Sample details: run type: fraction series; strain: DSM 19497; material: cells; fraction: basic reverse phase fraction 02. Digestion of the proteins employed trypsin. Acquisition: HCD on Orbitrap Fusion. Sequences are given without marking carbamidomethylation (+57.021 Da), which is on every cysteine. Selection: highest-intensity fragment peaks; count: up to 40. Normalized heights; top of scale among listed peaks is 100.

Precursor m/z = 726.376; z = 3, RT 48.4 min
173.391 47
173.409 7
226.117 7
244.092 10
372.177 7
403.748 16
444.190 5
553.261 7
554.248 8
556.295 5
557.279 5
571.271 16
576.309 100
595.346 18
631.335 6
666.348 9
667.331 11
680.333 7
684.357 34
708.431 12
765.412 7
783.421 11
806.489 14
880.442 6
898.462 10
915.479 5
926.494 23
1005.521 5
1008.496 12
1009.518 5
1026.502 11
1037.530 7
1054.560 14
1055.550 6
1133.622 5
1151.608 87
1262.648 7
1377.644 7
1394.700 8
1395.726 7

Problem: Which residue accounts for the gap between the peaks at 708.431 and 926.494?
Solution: With a residue mass of 218.069, tryptophan (W) with dioxidation matches the gap of 218.063.

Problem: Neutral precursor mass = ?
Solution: 2176.106 Da, found by subtracting 1.00728 from the m/z and multiplying the difference by 3.

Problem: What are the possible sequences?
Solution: {"QALEELVDQPQW(+31.99)ISTFLK": "90%"}

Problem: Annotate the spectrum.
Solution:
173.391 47 none
173.409 7 none
226.117 7 QP internal
244.092 10 DQ internal
372.177 7 LEE internal
403.748 16 none
444.190 5 PQW(+31.99) internal
553.261 7 b5-H2O
554.248 8 b5-NH3
556.295 5 none
557.279 5 none
571.271 16 b5
576.309 100 y9²⁺
595.346 18 y5
631.335 6 y10-H2O²⁺
666.348 9 b6-H2O
667.331 11 b6-NH3
680.333 7 none
684.357 34 b6
708.431 12 y6
765.412 7 b7-H2O
783.421 11 b7
806.489 14 none
880.442 6 b8-H2O
898.462 10 b8
915.479 5 none
926.494 23 y7
1005.521 5 none
1008.496 12 b9-H2O
1009.518 5 none
1026.502 11 b9
1037.530 7 y8-NH3
1054.560 14 y8
1055.550 6 none
1133.622 5 none
1151.608 87 y9
1262.648 7 y10-NH3
1377.644 7 none
1394.700 8 y11
1395.726 7 none